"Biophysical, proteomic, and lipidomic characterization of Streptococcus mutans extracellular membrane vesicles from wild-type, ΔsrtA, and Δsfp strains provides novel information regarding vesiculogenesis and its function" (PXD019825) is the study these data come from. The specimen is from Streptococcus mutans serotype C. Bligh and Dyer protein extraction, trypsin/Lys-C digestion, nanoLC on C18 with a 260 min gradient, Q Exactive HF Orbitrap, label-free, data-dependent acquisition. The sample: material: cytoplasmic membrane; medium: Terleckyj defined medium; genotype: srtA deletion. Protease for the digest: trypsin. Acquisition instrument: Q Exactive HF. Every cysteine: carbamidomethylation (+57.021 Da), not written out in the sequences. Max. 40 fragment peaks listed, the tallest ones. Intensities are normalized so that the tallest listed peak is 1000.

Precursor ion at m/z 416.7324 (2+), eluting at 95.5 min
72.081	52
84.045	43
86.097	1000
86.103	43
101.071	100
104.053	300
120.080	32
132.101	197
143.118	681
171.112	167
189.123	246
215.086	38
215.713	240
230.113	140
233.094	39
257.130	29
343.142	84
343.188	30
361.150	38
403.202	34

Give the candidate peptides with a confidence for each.
GLMTQLGI
ID confidence: 0.95

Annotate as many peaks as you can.
86.097 imm(L/I) | 143.118 a2 | 104.053 imm(M) | 189.123 y2 | 132.101 y1 | 171.112 b2 | 230.113 int(TQ) | 101.071 imm(Q) | 84.045 imm(Q-NH3) | 233.094 int(MT) | 215.086 int(MT-H2O) | 403.202 b4